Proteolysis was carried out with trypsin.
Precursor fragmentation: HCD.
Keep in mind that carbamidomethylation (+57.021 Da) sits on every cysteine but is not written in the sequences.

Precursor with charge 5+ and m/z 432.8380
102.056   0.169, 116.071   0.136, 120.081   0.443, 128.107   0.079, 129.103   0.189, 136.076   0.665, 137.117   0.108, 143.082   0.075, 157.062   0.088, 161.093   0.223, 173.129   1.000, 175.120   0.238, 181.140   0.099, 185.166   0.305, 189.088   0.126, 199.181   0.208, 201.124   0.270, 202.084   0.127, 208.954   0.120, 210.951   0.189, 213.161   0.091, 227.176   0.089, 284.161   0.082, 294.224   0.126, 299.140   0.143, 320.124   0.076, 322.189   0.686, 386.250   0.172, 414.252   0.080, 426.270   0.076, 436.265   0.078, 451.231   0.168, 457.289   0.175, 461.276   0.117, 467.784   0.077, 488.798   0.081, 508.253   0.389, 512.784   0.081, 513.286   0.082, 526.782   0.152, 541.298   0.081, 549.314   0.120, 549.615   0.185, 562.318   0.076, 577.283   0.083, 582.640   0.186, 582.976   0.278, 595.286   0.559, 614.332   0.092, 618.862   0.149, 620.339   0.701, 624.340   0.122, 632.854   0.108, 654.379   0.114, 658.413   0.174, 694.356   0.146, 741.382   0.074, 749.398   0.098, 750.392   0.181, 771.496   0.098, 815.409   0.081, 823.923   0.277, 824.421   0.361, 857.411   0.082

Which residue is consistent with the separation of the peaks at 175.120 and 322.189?
A gap of 147.069 fits phenylalanine (F), residue mass 147.068.

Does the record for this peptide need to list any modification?
No, none.

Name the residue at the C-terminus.
Arginine (R).

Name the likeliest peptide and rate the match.
TSILVFKDRDKYVSGEFR (0.99)

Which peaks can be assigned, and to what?
102.056 → Imm-E
120.081 → Imm-F
136.076 → Imm-Y
161.093 → a2+
173.129 → int. SI-CO
175.120 → y1+
185.166 → int. LV-CO
189.088 → b2+
199.181 → int. IL-CO
201.124 → int. SI
213.161 → int. LV
227.176 → int. IL
284.161 → b3-H2O+
322.189 → y2+
451.231 → y3+
508.253 → y4+
549.615 → y13+++
577.283 → y5-H2O+
582.640 → y14+++
582.976 → y14+++ M+1
595.286 → y5+
620.339 → y15+++
694.356 → y6+
741.382 → y12-H2O++
750.392 → y12++
815.409 → y13-NH3++
823.923 → y13++
824.421 → y13++ M+1
857.411 → y7+

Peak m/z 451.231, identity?
For m/z 451.231, the assignment is y3+: the last 3 residues (EFR), charge 1+.